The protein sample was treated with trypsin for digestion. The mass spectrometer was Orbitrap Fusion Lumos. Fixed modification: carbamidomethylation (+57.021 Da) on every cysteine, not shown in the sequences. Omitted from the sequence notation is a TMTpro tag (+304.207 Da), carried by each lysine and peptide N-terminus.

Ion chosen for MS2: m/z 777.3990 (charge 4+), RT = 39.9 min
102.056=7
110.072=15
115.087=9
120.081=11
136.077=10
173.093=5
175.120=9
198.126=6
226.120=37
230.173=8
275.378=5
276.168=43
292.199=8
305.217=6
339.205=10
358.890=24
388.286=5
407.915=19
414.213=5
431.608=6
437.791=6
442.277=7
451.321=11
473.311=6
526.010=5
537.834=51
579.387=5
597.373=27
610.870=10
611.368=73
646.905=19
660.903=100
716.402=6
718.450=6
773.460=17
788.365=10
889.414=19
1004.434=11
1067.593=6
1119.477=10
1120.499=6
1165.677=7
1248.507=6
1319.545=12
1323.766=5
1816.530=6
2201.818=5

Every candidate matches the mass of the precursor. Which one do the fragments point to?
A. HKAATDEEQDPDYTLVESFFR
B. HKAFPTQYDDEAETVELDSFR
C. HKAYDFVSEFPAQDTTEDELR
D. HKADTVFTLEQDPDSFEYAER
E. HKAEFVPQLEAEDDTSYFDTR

E. Count of matched b and y ions: 5 for A, 5 for B, 5 for C, 5 for D and 17 for E.

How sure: high
Assignments: y1 175.120; y2 276.168; y6 788.365; y7 889.414; y8 1004.434; y10 1248.507; y11 1319.545; b1 442.277; b2^2 437.791; b2^3 292.199; b3^2 473.311; b4^2 537.834; b4^3 358.890; b5^2 611.368; b5^3 407.915; b6^2 660.903; b8^2 773.460; int PQ-CO 198.126; int PQ 226.120; int PQL 339.205; Imm-E 102.056; Imm-H 110.072; Imm-F 120.081; Imm-Y 136.077; intact tag 305.217